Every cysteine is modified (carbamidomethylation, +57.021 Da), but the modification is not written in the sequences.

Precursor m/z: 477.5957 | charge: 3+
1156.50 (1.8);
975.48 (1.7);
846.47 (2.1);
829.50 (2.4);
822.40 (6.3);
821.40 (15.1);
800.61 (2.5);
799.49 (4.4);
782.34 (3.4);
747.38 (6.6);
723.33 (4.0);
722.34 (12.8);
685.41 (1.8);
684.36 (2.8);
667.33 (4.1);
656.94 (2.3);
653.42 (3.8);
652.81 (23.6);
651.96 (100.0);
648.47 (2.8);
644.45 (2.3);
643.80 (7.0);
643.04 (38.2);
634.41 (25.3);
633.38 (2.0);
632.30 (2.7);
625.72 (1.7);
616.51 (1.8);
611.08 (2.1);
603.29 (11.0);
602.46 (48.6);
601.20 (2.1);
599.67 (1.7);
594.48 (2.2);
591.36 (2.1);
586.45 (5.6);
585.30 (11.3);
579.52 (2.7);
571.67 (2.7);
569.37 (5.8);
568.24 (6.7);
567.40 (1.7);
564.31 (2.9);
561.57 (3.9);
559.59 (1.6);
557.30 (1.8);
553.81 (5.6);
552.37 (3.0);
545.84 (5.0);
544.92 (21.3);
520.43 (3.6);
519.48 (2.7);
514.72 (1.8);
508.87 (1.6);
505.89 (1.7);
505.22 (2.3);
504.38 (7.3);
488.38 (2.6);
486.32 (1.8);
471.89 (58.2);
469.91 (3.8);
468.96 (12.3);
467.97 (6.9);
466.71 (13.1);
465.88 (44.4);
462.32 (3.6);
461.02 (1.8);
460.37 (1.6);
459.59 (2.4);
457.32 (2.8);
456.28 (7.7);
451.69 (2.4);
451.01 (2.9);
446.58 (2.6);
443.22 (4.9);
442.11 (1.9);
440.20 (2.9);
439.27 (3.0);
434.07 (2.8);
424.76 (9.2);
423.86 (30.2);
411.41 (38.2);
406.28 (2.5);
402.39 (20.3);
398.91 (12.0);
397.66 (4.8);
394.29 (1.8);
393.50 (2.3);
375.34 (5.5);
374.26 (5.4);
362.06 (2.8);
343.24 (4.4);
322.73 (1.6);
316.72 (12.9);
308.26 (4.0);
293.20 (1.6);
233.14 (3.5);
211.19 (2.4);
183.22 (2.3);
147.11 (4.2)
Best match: KVDIEVDKEIDK
Estimated confidence: 99%
PTMs: none; Elemental formula: C62H107N15O23; Calculated mass: 1429.7664 Da; Intensity explained: 48%; Backbone bonds with an ion: 10 of 11; Order taken from the database: I10-D11
Fragment annotation: 147.11 = y1, 375.34 = y3, 504.38 = y4, 632.30 = y5, 316.72 = y5^2+, 747.38 = y6, 374.26 = y6^2+, 846.47 = y7, 423.86 = y7^2+, 975.48 = y8, 488.38 = y8^2+, 544.92 = y9^2+, 602.46 = y10^2+, 651.96 = y11^2+, 343.24 = b3, 456.28 = b4, 684.36 = b6, 799.49 = b7, 643.04 = b11^2+, 211.19 = b2-NH3, 439.27 = b4-NH3, 585.30 = b5 or b10^2+, 471.89 = precursor-H2O^3+, 457.32 = b4 isotope, 505.22 = y4 isotope, 800.61 = b7 isotope

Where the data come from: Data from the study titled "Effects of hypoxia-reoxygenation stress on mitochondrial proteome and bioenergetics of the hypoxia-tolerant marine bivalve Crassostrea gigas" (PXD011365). Origin (species): Magallana gigas. Recorded for this sample: material: gill mitochondria; extract: phosphoprotein-enriched mitochondrial proteins. Enzyme used for proteolysis: trypsin. Fragments were measured at unit resolution, so match them within 0.5 m/z.